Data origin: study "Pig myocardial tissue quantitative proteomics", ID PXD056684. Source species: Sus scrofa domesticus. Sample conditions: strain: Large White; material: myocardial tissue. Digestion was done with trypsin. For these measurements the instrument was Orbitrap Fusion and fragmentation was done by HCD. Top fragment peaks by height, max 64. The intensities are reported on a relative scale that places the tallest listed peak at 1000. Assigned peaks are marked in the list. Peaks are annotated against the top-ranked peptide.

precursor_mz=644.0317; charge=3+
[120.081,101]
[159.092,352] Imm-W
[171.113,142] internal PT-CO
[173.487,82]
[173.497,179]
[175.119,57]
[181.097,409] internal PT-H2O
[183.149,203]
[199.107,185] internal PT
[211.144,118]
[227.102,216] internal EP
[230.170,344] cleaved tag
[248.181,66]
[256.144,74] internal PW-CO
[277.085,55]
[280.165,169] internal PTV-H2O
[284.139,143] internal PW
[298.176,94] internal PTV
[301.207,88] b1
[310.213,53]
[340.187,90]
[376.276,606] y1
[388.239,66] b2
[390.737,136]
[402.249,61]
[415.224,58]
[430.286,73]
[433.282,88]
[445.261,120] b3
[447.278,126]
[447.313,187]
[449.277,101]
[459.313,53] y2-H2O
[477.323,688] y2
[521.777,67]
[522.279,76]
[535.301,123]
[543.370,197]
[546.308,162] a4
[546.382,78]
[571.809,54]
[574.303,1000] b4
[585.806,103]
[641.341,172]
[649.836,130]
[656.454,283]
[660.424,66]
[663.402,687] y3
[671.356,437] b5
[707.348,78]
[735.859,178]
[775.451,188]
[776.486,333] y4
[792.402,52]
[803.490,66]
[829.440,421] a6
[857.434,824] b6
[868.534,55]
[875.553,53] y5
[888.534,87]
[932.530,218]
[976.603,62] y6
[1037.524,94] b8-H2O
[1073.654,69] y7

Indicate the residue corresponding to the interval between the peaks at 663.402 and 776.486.
A gap of 113.084 fits leucine or isoleucine (L/I), residue mass 113.084.

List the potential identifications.
[TMT6plex]-ASGEPWPTVLWTK[TMT6plex], probability 99%

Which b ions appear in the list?
b1, b2, b3, b4, b5 and b6.

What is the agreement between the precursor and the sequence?
The mass error is -1.7 ppm, as the calculated m/z is 644.0328.

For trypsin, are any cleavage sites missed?
Zero.